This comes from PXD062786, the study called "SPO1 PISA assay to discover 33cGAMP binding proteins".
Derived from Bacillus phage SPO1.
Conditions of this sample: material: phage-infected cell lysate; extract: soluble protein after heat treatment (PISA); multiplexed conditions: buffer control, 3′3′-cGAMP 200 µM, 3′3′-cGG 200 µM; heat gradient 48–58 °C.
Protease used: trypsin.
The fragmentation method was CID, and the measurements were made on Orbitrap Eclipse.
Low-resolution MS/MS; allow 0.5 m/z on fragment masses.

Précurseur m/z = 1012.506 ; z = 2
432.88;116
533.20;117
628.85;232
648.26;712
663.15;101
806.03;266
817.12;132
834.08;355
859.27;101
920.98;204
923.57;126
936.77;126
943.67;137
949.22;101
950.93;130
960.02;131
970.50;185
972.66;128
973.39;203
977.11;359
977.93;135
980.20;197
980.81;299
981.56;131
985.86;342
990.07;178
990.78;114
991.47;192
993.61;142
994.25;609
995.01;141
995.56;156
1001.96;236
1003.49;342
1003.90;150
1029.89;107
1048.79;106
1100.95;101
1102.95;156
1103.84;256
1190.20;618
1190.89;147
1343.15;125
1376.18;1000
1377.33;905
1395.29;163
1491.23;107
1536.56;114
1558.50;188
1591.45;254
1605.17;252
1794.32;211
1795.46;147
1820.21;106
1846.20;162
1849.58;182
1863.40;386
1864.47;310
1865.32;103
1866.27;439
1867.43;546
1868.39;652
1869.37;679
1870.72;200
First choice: [+304.2071]-NNDSVSTPYIYSGFR
Est. probability: 0.98
PTMs: a TMTpro tag on the N-terminus
Calculated monoisotopic mass: 2022.9972 Da
Explained intensity: 23%
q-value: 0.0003
Neutral mass: 2022.997 Da
Stretches of unproven order: N1-N2, S4-V5, T7-I10, S12-F14
Peak annotations:
  628.85 y5
  1190.20 y10
  1491.23 y13 +DSV
  533.20 b2 +[+304.2071]-NN
  648.26 b3 +D
  834.08 b5 +SV
  920.98 b6 +S
  1395.29 b10
  1558.50 b11 +Y
  1849.58 b14 +SGF
  817.12 b5-17
  806.03 a5
  1003.49 parent-18^2+